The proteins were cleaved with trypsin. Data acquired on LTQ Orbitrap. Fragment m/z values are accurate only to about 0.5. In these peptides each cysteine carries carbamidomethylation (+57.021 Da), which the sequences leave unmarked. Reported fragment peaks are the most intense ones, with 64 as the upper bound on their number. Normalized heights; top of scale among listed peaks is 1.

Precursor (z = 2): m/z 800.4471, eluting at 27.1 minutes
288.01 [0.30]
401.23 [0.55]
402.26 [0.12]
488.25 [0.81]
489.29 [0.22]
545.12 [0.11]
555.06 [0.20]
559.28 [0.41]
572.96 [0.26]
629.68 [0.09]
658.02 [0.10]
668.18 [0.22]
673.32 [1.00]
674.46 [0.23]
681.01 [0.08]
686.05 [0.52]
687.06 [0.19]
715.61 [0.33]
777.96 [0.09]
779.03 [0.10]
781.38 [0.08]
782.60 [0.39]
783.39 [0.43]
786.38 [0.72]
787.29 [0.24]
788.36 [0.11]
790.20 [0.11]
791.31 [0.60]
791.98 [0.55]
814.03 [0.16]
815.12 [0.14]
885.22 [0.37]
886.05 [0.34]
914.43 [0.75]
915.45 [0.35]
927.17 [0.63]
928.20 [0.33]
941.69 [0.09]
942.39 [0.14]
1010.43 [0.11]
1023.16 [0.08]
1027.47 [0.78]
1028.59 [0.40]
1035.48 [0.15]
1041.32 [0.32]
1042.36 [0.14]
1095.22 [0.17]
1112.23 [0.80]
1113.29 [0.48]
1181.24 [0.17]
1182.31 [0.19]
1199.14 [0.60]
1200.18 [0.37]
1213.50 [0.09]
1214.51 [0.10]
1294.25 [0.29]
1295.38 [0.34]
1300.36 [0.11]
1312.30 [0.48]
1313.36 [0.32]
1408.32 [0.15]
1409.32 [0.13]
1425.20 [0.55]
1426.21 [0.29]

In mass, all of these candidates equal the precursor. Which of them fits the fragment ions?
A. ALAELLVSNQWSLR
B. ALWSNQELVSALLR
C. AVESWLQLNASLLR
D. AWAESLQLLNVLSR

Option C. Match counts for b and y ions: 4 for A, 10 for B, 20 for C and 6 for D.

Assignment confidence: 99%
Peak annotations:
- 288.01: y2
- 401.23: y3
- 488.25: y4
- 559.28: y5
- 673.32: y6
- 786.38: y7
- 914.43: y8
- 1027.47: y9
- 1213.50: y10
- 715.61: y12++
- 572.96: b5
- 686.05: b6
- 927.17: b8
- 1041.32: b9
- 1010.43: y9-NH3
- 555.06: b5-H2O
- 668.18: b6-H2O
- 1023.16: b9-H2O
- 1182.31: b11-NH3
- 545.12: a5
- 791.31: precursor-H2O++
- 402.26: y3 isotope
- 489.29: y4 isotope
- 674.46: y6 isotope
- 687.06: b6 isotope
- 787.29: y7 isotope
- 915.45: y8 isotope
- 928.20: b8 isotope
- 1028.59: y9 isotope
- 1042.36: b9 isotope